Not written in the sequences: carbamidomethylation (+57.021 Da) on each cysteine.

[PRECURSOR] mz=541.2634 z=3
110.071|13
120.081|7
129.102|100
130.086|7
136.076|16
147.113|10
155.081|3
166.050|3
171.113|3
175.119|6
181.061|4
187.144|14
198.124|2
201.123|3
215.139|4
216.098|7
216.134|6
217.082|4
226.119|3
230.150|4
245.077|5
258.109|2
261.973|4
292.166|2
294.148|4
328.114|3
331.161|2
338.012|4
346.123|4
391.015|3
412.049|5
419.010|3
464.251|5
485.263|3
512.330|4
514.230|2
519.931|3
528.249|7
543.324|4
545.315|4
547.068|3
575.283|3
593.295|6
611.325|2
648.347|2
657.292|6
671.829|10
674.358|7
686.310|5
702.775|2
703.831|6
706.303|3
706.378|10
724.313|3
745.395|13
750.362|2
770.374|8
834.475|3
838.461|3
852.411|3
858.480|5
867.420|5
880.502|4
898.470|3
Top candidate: SKDETYKLESFM[+15.9949]K (confidence 99%)
Modified residues: oxidation on M12
Molecular formula: C71H112N16O25S
Calculated monoisotopic mass: 1620.7705 Da
Error: -1.3 ppm
Bonds covered: 8 of 12
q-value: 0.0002
Observed mass: 1620.768 Da
Residues the ladder does not order: S1-K2, E4-Y6, S10-F11
Marked peaks: {"120.081": "imm F", "129.102": "y1-H2O", "130.086": "y1-NH3", "136.076": "imm Y", "147.113": "y1", "198.124": "b2-H2O", "216.134": "b2", "230.150": "y2-CH4SO", "294.148": "y2", "328.114": "internal DET-H2O", "331.161": "b3", "346.123": "internal DET", "464.251": "y4-CH4SO", "519.931": "precursor-CH4SO+++", "528.249": "y4", "593.295": "y5-CH4SO", "657.292": "y5", "671.829": "y11-CH4SO++", "703.831": "y11++", "706.303": "b6-H2O", "706.378": "y6-CH4SO", "724.313": "b6", "770.374": "y6", "834.475": "y7-CH4SO", "852.411": "b7", "898.470": "y7"}

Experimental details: The digesting enzyme was trypsin. Spectra from Orbitrap Exploris 480, fragmentation method HCD.